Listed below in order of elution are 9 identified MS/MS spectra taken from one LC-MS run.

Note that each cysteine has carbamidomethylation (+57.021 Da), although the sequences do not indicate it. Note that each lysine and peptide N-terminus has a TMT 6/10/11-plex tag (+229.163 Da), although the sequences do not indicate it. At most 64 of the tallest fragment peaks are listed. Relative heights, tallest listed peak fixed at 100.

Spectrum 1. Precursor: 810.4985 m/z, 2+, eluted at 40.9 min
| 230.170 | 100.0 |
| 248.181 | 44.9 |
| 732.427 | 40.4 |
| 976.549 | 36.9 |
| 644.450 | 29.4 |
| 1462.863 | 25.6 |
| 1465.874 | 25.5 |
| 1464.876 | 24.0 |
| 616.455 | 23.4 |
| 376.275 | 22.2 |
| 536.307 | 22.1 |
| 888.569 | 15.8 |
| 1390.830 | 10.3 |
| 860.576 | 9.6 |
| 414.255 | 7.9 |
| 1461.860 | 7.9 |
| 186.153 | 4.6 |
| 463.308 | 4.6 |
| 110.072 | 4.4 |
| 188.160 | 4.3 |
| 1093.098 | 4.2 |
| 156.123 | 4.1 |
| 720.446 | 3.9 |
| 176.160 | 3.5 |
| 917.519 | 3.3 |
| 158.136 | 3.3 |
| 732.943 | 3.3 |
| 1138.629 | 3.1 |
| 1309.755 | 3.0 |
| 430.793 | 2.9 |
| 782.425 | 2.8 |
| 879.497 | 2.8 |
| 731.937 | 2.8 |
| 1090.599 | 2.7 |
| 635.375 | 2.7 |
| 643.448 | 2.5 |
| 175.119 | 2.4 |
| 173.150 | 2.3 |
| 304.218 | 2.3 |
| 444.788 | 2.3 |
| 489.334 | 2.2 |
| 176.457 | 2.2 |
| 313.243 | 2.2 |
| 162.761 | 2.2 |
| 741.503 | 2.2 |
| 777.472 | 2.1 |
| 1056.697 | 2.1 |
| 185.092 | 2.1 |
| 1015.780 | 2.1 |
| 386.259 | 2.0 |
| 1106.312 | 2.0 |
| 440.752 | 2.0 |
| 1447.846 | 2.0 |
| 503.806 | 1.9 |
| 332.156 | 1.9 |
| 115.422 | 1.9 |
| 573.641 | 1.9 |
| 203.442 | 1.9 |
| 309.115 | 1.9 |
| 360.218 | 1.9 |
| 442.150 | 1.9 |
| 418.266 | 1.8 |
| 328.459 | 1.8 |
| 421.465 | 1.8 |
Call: GKPFPVCK
How sure: high
Calculated mass: 1618.9838 Da
Mass error: -0.8 ppm
Matched intensity: 54%
Observed mass: 1618.982 Da
Interpreted peaks: y1 at 376.275 | y2 at 536.307 | y3 at 635.375 | y4 at 732.427 | y5 at 879.497 | y6 at 976.549 | b2 at 644.450 | b3 at 741.503 | b4 at 888.569 | b4++ at 444.788 | a2 at 616.455 | a4 at 860.576 | whole tag at 230.170

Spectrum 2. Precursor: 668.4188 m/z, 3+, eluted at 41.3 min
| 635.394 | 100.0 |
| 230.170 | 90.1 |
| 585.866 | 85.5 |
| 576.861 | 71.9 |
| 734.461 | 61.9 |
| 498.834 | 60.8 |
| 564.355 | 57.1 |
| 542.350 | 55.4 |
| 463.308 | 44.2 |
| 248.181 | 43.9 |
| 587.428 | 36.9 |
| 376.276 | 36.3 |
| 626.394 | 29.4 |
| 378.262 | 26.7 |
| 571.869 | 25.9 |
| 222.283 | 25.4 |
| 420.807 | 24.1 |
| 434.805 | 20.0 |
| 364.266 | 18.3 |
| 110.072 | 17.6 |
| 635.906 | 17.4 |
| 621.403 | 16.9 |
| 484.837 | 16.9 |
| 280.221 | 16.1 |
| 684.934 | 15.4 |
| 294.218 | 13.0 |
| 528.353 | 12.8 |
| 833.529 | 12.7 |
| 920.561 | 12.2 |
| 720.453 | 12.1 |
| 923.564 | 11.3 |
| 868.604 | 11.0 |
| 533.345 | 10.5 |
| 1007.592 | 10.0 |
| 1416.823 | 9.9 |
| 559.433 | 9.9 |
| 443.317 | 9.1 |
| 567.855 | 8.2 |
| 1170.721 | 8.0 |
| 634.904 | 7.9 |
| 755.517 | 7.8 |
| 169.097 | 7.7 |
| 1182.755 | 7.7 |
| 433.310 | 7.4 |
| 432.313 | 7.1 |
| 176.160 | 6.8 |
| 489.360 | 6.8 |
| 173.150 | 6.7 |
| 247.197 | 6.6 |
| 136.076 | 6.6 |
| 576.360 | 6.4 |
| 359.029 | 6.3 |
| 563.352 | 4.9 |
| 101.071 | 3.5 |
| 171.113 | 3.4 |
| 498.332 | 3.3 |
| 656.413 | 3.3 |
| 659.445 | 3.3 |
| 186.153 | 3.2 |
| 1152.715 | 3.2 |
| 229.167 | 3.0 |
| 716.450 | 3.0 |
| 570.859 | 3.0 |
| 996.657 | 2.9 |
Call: KPALQSSVVATSK
How sure: high
Calculated mass: 2002.2395 Da
Mass error: -2.5 ppm
Matched intensity: 72%
Observed mass: 2002.235 Da
Interpreted peaks: y1 at 376.276 | y2 at 463.308 | y3 at 564.355 | y4 at 635.394 | y5 at 734.461 | y6 at 833.529 | y7 at 920.561 | y8 at 1007.592 | y12 at 1416.823 | b1 at 587.428 | b1++ at 294.218 | b3 at 755.517 | b3++ at 378.262 | b4 at 868.604 | b4++ at 434.805 | b5 at 996.657 | b5++ at 498.834 | b6++ at 542.350 | b7 at 1170.721 | b7++ at 585.866 | b9++ at 684.934 | b10++ at 720.453 | y5-H2O at 716.450 | b6-H2O++ at 533.345 | b7-H2O at 1152.715 | b7-H2O++ at 576.861 | b8-H2O++ at 626.394 | a1 at 559.433 | int. PA at 169.097 | int. VA at 171.113 | Imm-Q at 101.071 | whole tag at 230.170

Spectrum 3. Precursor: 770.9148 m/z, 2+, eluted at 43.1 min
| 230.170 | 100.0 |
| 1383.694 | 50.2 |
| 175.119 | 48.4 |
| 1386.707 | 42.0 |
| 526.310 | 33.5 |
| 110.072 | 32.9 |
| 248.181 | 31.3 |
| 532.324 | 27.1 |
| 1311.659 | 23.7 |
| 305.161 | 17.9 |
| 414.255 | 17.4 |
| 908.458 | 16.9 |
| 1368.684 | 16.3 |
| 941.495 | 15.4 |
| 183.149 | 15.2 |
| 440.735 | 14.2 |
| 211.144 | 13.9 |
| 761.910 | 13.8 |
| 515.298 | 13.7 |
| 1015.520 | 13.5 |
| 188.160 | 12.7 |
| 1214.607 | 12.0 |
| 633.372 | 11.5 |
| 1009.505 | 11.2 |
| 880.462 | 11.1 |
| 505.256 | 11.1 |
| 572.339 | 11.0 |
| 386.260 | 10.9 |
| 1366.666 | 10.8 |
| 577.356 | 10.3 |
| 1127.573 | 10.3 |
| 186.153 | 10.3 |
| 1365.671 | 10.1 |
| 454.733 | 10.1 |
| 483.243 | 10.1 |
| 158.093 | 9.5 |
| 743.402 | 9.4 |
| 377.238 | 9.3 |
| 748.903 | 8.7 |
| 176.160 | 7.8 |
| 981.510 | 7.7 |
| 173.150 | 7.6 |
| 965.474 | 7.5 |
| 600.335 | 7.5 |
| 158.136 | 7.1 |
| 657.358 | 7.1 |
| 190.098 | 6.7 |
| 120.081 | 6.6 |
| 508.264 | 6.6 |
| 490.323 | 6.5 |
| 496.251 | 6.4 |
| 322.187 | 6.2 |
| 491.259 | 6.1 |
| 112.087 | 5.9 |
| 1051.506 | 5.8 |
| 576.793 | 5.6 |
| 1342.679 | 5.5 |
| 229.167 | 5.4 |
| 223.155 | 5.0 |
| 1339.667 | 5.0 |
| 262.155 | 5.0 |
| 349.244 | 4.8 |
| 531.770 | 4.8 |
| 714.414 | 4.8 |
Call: FLSHWDHITR
How sure: fairly high
Calculated mass: 1539.8149 Da
Mass error: +0.1 ppm
Matched intensity: 35%
Observed mass: 1539.815 Da
Interpreted peaks: y1 at 175.119 | y4 at 526.310 | y8 at 1051.506 | b1 at 377.238 | b2 at 490.323 | b3 at 577.356 | b4 at 714.414 | b6 at 1015.520 | b6++ at 508.264 | b7++ at 576.793 | y1-NH3 at 158.093 | a1 at 349.244 | prec-H2O++ at 761.910 | Imm-H at 110.072 | Imm-R-NH3 at 112.087 | Imm-F at 120.081 | whole tag at 230.170

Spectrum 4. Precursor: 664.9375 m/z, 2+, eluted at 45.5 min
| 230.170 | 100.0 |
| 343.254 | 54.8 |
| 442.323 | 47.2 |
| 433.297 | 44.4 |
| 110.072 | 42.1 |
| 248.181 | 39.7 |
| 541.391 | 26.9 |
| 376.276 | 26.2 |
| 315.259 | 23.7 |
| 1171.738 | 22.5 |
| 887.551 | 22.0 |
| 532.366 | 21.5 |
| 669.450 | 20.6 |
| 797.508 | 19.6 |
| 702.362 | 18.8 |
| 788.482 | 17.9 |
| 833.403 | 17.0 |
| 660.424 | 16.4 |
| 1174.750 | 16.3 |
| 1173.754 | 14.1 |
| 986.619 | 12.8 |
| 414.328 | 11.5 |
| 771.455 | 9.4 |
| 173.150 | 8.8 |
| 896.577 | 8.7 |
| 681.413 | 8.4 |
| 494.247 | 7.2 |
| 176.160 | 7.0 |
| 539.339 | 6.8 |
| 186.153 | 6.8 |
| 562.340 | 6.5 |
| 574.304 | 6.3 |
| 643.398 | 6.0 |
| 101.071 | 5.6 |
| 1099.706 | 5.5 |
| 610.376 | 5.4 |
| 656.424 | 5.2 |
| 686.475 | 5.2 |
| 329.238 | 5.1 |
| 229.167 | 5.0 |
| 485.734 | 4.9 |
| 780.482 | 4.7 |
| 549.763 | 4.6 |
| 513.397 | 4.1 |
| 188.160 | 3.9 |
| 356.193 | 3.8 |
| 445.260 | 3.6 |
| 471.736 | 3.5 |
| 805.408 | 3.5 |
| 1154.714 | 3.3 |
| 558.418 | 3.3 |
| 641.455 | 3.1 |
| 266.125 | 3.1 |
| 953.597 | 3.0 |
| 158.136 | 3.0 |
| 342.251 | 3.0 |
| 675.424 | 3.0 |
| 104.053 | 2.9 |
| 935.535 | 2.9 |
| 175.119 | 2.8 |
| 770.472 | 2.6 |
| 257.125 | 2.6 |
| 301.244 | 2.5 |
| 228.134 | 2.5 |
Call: LVVQQVGK
How sure: high
Calculated mass: 1327.8593 Da
Mass error: +0.9 ppm
Matched intensity: 63%
Observed mass: 1327.860 Da
Interpreted peaks: y1 at 376.276 | y2 at 433.297 | y3 at 532.366 | y4 at 660.424 | y5 at 788.482 | y6 at 887.551 | y7 at 986.619 | b1 at 343.254 | b2 at 442.323 | b3 at 541.391 | b4 at 669.450 | b5 at 797.508 | b6 at 896.577 | b7 at 953.597 | y4-NH3 at 643.398 | y5-NH3 at 771.455 | b5-NH3 at 780.482 | a1 at 315.259 | a2 at 414.328 | a3 at 513.397 | a4 at 641.455 | prec-NH3++ at 656.424 | int. VQ at 228.134 | int. QQ at 257.125 | int. VQQ at 356.193 | Imm-Q at 101.071 | whole tag at 230.170

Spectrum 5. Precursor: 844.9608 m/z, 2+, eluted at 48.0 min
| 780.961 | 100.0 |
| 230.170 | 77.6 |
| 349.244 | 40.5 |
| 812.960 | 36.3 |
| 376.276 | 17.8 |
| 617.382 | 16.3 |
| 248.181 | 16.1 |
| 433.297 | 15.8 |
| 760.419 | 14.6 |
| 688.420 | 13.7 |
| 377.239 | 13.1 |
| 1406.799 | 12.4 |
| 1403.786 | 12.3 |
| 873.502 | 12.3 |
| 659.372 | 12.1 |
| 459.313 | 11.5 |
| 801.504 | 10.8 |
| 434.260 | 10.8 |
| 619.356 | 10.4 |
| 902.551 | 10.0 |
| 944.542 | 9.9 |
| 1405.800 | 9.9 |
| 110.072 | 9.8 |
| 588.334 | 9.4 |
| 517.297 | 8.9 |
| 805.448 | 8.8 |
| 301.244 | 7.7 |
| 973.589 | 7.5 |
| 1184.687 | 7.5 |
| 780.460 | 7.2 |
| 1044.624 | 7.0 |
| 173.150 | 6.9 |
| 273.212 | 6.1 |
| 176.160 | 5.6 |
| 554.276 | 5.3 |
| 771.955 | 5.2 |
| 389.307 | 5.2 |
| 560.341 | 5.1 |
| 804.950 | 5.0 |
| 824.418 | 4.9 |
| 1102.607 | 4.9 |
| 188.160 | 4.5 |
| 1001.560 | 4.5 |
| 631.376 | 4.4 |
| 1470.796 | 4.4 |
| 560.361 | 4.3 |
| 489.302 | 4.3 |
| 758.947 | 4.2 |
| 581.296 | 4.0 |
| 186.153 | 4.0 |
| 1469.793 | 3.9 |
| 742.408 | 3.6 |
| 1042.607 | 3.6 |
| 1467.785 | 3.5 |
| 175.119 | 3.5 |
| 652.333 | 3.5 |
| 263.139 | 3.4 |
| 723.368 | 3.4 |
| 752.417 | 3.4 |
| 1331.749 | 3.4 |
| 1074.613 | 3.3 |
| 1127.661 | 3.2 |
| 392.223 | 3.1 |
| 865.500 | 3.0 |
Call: FGM(ox)AATLAGTM(ox)K
How sure: fairly high
Calculated mass: 1687.9043 Da
Mass error: +1.6 ppm
Matched intensity: 54%
Observed mass: 1687.907 Da
Interpreted peaks: y1 at 376.276 | y5 at 752.417 | y6 at 865.500 | b1 at 377.239 | b2 at 434.260 | b3 at 581.296 | b4 at 652.333 | b5 at 723.368 | b6 at 824.418 | y2-CH4SO at 459.313 | y3-CH4SO at 560.361 | y4-CH4SO at 617.382 | y5-CH4SO at 688.420 | y6-CH4SO at 801.504 | y7-CH4SO at 902.551 | y8-CH4SO at 973.589 | y9-CH4SO at 1044.624 | b3-CH4SO at 517.297 | b4-CH4SO at 588.334 | b5-CH4SO at 659.372 | b6-CH4SO at 760.419 | b7-CH4SO at 873.502 | b8-CH4SO at 944.542 | b9-CH4SO at 1001.560 | b10-CH4SO at 1102.607 | a1 at 349.244 | prec-CH4SO++ at 812.960 | whole tag at 230.170

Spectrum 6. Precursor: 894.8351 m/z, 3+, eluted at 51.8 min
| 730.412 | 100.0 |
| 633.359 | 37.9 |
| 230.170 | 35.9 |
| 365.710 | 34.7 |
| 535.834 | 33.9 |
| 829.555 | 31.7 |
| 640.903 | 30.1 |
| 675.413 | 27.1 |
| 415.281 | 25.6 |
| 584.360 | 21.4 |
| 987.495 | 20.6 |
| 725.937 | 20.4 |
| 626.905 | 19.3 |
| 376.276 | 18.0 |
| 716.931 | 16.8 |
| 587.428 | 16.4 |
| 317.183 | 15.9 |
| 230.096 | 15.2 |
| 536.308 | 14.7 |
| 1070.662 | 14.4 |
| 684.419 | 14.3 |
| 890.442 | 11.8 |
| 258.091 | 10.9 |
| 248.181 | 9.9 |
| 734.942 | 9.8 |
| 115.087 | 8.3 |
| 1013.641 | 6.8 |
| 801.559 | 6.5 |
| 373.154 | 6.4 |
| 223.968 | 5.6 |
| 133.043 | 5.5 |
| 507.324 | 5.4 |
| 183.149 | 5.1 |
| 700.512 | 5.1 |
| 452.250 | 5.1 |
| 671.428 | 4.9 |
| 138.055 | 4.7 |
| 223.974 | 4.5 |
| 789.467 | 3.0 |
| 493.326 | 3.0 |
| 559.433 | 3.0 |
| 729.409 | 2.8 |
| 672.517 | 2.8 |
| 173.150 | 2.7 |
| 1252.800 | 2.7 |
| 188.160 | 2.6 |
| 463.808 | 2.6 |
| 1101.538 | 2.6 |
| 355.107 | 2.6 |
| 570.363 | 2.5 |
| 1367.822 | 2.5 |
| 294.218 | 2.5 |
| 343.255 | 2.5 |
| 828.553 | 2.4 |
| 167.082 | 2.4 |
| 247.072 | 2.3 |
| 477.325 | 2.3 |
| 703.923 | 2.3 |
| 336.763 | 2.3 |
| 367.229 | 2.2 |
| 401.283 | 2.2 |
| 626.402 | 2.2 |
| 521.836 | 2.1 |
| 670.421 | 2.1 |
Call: KLEPSGPISTINPCPPCK
How sure: high
Calculated mass: 2681.4853 Da
Mass error: -0.7 ppm
Matched intensity: 82%
Observed mass: 2681.483 Da
Interpreted peaks: y1 at 376.276 | y2 at 536.308 | y3 at 633.359 | y3++ at 317.183 | y4 at 730.412 | y4++ at 365.710 | y5 at 890.442 | y6 at 987.495 | y7 at 1101.538 | b1 at 587.428 | b1++ at 294.218 | b2 at 700.512 | b3 at 829.555 | b3++ at 415.281 | b4++ at 463.808 | b5 at 1013.641 | b5++ at 507.324 | b6 at 1070.662 | b6++ at 535.834 | b7++ at 584.360 | b8++ at 640.903 | b9 at 1367.822 | b9++ at 684.419 | b10++ at 734.942 | b9-H2O++ at 675.413 | b10-H2O++ at 725.937 | a1 at 559.433 | a2 at 672.517 | a3 at 801.559 | int. PC-CO at 230.096 | int. PC at 258.091 | int. PSGPI at 452.250 | Imm-C(cam) at 133.043 | whole tag at 230.170

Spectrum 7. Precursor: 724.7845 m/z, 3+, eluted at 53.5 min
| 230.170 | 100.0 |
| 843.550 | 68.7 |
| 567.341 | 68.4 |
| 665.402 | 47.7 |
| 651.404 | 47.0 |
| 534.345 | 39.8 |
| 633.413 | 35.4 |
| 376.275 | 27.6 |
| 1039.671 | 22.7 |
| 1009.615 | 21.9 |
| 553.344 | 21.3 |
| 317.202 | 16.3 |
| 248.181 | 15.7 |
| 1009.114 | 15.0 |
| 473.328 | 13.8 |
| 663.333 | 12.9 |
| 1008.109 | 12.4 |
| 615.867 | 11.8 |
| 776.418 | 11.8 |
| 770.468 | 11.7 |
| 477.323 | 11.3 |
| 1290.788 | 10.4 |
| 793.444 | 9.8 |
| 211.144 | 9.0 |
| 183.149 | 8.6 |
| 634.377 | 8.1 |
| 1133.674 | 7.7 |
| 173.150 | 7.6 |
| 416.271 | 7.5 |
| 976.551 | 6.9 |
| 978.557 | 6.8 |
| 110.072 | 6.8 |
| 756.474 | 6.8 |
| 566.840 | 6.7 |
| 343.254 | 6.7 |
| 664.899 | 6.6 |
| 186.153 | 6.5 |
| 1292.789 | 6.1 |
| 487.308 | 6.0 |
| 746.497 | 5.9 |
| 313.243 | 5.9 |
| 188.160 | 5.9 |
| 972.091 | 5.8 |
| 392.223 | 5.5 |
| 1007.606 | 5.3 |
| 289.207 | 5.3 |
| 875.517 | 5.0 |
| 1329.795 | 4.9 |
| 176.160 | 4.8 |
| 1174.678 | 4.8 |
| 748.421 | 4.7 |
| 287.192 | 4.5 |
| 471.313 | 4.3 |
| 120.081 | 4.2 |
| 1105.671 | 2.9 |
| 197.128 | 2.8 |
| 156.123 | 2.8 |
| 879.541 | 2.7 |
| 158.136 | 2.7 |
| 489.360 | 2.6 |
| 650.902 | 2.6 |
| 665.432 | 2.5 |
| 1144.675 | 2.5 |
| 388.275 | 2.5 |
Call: SVSCLKPVPIVGTK
How sure: high
Calculated mass: 2171.3320 Da
Mass error: -0.2 ppm
Matched intensity: 63%
Observed mass: 2171.332 Da
Interpreted peaks: y1 at 376.275 | y2 at 477.323 | y3 at 534.345 | y4 at 633.413 | y5 at 746.497 | y6 at 843.550 | y8 at 1039.671 | b1 at 317.202 | b2 at 416.271 | b4 at 663.333 | b5 at 776.418 | b6 at 1133.674 | b6++ at 567.341 | b7++ at 615.867 | b8 at 1329.795 | b8++ at 665.402 | b10++ at 770.468 | a1 at 289.207 | a2 at 388.275 | a5 at 748.421 | int. PI-CO at 183.149 | int. PV at 197.128 | int. PI at 211.144 | whole tag at 230.170

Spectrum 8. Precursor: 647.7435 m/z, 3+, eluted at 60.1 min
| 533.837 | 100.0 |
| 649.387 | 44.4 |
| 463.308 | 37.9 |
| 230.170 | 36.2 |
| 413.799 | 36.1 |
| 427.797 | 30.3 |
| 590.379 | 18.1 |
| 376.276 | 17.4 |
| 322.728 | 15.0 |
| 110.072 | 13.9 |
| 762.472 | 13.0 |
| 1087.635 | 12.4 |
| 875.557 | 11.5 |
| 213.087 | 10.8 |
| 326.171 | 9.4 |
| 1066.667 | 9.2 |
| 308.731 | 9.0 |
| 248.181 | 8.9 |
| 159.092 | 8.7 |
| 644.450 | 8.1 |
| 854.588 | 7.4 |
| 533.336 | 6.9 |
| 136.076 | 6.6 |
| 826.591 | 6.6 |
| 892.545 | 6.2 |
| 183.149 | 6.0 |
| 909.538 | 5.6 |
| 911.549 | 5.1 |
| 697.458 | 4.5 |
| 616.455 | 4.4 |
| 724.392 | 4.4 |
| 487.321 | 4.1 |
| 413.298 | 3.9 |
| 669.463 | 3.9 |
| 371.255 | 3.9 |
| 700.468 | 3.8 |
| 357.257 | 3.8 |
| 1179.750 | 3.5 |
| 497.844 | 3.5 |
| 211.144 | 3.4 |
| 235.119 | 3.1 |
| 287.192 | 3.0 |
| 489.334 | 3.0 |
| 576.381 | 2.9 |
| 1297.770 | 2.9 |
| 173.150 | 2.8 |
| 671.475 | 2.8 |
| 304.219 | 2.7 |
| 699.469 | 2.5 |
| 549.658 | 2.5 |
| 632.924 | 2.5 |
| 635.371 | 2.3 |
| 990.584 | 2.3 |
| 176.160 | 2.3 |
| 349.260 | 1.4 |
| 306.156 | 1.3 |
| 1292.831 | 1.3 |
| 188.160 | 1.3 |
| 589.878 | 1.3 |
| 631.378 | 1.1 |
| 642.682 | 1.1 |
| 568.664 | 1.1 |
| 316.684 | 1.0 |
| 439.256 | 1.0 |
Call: GKPIPDIIWSK
How sure: high
Calculated mass: 1940.2068 Da
Mass error: +1.0 ppm
Matched intensity: 72%
Observed mass: 1940.209 Da
Interpreted peaks: y1 at 376.276 | y2 at 463.308 | y3 at 649.387 | y4 at 762.472 | y5 at 875.557 | y6 at 990.584 | y7 at 1087.635 | y9 at 1297.770 | b1 at 287.192 | b2 at 644.450 | b2++ at 322.728 | b3++ at 371.255 | b4 at 854.588 | b4++ at 427.797 | b6 at 1066.667 | b6++ at 533.837 | b7 at 1179.750 | b7++ at 590.379 | b8 at 1292.831 | y3-H2O at 631.378 | y3-NH3++ at 316.684 | a2 at 616.455 | a4 at 826.591 | int. PI-CO at 183.149 | int. PI at 211.144 | int. PD at 213.087 | int. IPD at 326.171 | int. IPDI at 439.256 | Imm-W at 159.092 | whole tag at 230.170

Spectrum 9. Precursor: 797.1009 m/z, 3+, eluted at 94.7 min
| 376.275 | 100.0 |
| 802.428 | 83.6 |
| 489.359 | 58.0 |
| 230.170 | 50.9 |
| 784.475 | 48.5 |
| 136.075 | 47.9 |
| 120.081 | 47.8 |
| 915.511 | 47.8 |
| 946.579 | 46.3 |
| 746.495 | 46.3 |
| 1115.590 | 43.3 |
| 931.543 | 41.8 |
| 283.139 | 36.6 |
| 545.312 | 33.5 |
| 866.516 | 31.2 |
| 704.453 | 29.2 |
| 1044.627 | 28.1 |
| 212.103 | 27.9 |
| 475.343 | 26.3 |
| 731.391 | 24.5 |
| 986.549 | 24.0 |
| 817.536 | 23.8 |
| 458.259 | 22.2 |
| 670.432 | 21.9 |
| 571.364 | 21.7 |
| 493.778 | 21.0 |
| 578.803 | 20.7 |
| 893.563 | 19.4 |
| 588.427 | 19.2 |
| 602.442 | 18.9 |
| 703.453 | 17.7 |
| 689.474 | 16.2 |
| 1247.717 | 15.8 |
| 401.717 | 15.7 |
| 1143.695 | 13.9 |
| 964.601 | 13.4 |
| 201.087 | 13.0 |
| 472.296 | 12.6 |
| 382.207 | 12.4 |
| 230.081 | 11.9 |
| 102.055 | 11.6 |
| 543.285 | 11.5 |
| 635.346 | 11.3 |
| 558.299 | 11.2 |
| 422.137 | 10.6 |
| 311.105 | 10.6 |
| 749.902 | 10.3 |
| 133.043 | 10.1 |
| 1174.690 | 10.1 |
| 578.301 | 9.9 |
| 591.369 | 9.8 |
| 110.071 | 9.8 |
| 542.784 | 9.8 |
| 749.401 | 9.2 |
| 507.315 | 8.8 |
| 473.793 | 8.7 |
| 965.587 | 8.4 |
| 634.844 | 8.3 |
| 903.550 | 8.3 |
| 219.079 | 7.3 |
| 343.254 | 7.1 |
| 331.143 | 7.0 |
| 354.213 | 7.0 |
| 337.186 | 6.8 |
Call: TVDWALAEYM(ox)AFGSLLK
How sure: high
Calculated mass: 2388.2805 Da
Mass error: +0.2 ppm
Matched intensity: 49%
Observed mass: 2388.281 Da
Interpreted peaks: y1 at 376.275 | y2 at 489.359 | y3 at 602.442 | y4 at 689.474 | y5 at 746.495 | y6 at 893.563 | y7 at 964.601 | b3 at 545.312 | b4 at 731.391 | b5 at 802.428 | b6 at 915.511 | b7 at 986.549 | b8 at 1115.590 | int. AE at 201.087 | int. M(ox)A at 219.079 | int. YM(ox) at 311.105 | Imm-E at 102.055 | Imm-F at 120.081 | Imm-Y at 136.075 | whole tag at 230.170

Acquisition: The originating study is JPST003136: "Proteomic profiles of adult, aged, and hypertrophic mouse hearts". Sample: Mus musculus. Sample conditions: strain: C57BL/6J; material: heart left ventricle. Protease used: trypsin. MS instrument: Q Exactive | fragmentation: HCD.